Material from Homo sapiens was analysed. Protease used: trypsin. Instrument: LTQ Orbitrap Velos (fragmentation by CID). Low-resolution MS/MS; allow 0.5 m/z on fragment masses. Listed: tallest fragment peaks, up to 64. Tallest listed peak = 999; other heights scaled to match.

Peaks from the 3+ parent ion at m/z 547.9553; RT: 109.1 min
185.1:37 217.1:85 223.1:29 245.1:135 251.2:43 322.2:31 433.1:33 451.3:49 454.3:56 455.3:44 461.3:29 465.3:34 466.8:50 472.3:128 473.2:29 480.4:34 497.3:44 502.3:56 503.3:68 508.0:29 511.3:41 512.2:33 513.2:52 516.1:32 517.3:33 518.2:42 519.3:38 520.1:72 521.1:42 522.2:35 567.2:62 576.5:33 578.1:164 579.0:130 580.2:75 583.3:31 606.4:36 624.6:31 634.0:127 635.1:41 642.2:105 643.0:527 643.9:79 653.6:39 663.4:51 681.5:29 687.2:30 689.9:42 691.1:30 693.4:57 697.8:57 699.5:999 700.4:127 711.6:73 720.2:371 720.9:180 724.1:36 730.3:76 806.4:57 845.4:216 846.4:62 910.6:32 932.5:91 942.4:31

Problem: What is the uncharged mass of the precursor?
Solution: 1640.844 Da; that is (m/z − 1.00728) times 3.

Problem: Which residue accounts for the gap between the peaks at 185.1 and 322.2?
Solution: Spacing 137.1 -> histidine (H), residue mass 137.1.

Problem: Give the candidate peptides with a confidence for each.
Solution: DELEVIHLIEEHR(+10.01) - 99%

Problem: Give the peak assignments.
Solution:
y11^2	699.5
y10^2	643.0
y9^2	578.1
b2	245.1
y7^2	472.3
y10-H2O^2	634.0
a2	217.1
y6	806.4
y5	693.4
y3	451.3
y1	185.1
y2	322.2

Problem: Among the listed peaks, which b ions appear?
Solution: b2.

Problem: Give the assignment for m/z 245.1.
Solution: It is b2 at m/z 245.1: the first 2 residues (DE), charge 1+.

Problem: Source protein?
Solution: RNA-binding protein RO60 (RO60, P10155), residues 240 to 252.

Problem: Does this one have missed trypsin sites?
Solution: Missed sites: 0.